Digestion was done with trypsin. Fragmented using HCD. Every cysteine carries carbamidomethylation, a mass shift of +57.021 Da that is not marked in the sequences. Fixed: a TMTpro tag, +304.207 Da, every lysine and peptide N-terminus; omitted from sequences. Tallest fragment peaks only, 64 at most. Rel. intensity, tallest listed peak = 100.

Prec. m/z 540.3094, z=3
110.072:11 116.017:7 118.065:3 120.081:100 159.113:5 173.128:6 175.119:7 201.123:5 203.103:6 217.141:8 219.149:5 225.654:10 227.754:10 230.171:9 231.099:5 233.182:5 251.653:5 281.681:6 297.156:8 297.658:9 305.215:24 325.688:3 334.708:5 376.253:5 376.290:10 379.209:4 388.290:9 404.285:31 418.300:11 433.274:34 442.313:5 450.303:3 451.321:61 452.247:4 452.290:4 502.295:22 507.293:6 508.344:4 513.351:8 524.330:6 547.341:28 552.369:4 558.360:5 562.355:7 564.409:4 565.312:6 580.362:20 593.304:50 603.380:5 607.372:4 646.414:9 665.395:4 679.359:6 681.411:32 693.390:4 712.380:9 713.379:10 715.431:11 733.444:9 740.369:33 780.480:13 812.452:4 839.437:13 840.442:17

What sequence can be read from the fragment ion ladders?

Since the precursor at m/z 540.3094 has charge 3+, its neutral mass is 1617.906 Da.

The y series is read from the C-terminus and starts from water plus a proton (19.018):
y1 451.321: +432.303 = K(+304.21)
y2 580.362: +129.041 = E
y3 681.411: +101.049 = T
y4 780.480: +99.069 = V
The whole peptide (MH+) lies 838.43 above the last y ion, matching an unread stretch

b-ion series, N-terminus onward, starting at 1.007 (a proton):
b1 433.274: +432.267 = Q with the terminal +304.21
b2 593.304: +160.030 = C(+57.02)
b3 740.369: +147.065 = F
b4 839.437: +99.068 = V

The spectrum matches QCFVVTEK, whose calculated mass is 1617.905 Da.

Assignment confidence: 99%
Ions assigned: {"imm(F)": 120.08, "internal VT-CO": 173.13, "internal VT": 201.12, "internal TE-CO": 203.10, "internal TE": 231.10, "y2-H2O++": 281.68, "cleaved tag": 305.22, "b1+": 433.27, "y1+": 451.32, "y2-H2O+": 562.36, "a2+": 565.31, "y2+": 580.36, "b2+": 593.30, "y3+": 681.41, "a3+": 712.38, "b3+": 740.37, "y4+": 780.48, "b4+": 839.44}